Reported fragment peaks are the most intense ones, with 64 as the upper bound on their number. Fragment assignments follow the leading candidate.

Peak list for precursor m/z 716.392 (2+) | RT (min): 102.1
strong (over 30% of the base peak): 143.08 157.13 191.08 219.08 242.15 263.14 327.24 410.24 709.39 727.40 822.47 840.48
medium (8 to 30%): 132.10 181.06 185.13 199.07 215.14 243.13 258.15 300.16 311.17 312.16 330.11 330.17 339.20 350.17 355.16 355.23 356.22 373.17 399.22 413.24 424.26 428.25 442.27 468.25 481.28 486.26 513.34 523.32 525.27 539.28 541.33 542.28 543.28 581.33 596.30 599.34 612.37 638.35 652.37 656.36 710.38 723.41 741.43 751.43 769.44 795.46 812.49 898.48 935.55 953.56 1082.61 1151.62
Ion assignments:
y(1) +L	132.10
y(2) +M	263.14
y(3) +S	350.17
b(2) +AI	185.13
b(3) +G	242.15
b(4) +L	355.23
b(5) +S	442.27
b(6) +V	541.33
b(7) +A	612.37
b(8) +D	727.40
b(9) +L	840.48
b(10) +I	953.56
b(11) +E	1082.61
b(5)-H2O	424.26
b(6)-H2O	523.32
b(8)-H2O	709.39
b(9)-H2O	822.47
b(10)-H2O	935.55
b(12)-H2O	1151.62
a(2)	157.13
a(4)	327.24
a(6)	513.34
a(9)	812.49
int SM-CO	191.08
int IE-CO	215.14
int SM	219.08
int IE	243.13
int GLS	258.15
int ADL	300.16
int IES-H2O	312.16
int IES	330.17
int LIE	356.22
int SVAD	373.17
int VADL	399.22
int ADLI	413.24
Potential peptides:
- AIGLSVADLIESML, probability 0.99
Modified residues: none | Chemical formula: C63H110N14O21S | Monoisotopic mass: 1430.7691 Da | Share of listed intensity explained: 66% | Bonds covered: 12 of 13 | From protein: L-lactate dehydrogenase B chain (LDHB, P07195) | Measured neutral mass: 1430.769 Da

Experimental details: Sample from Homo sapiens. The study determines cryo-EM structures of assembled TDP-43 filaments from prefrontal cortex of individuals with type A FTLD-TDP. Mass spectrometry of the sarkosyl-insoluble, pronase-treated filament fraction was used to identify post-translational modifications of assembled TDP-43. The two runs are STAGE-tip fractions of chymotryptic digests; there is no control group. The digesting enzyme was chymotrypsin. Precursors were fragmented using HCD; instrument: Orbitrap Eclipse.